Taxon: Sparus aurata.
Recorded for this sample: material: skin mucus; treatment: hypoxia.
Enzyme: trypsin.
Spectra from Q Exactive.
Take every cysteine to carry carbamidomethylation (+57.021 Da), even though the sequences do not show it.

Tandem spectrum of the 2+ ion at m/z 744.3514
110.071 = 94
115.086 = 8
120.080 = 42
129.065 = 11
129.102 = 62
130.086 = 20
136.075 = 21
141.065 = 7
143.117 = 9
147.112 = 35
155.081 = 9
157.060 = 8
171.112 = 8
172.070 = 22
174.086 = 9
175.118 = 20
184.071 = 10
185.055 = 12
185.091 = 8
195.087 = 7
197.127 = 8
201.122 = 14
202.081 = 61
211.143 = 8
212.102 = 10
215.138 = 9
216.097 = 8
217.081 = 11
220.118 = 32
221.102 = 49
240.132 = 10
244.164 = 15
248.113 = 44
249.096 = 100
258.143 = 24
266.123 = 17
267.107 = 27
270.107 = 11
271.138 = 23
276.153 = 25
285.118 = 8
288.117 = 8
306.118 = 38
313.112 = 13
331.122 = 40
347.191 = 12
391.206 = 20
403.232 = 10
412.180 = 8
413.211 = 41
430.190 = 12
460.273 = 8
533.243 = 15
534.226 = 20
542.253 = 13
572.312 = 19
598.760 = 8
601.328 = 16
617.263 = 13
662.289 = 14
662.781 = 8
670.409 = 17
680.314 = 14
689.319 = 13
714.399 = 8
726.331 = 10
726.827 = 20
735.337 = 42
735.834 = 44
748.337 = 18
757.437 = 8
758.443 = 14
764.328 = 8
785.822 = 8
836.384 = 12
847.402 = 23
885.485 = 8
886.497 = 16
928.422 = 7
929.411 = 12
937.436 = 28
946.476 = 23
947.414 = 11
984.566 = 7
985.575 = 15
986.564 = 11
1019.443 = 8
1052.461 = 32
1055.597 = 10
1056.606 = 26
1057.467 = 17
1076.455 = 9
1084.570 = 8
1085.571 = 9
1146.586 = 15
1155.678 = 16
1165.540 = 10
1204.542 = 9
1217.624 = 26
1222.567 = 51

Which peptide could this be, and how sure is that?
- QHGLDTFFEHEK (very high)

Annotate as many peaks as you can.
y1 = 147.112 | y2 = 276.153 | y3 = 413.211 | y4 = 542.253 | y5 = 689.319 | y6 = 836.384 | y7 = 937.436 | y8 = 1052.461 | y9 = 1165.540 | y10 = 1222.567 | y11++ = 680.314 | b2 = 266.123 | y1-H2O = 129.102 | y1-NH3 = 130.086 | y2-H2O = 258.143 | b2-H2O = 248.113 | b2-NH3 = 249.096 | b3-NH3 = 306.118 | b5-H2O = 533.243 | b5-NH3 = 534.226 | b8-H2O = 928.422 | b8-NH3 = 929.411 | b9-H2O = 1057.467 | b11-H2O++ = 662.289 | b11-NH3++ = 662.781 | p-H2O++ = 735.337 | p-NH3++ = 735.834 | int. GL-CO = 143.117 | int. GL = 171.112 | int. HG = 195.087 | int. DT = 217.081 | int. EH = 267.107 | immonium H = 110.071 | immonium F = 120.080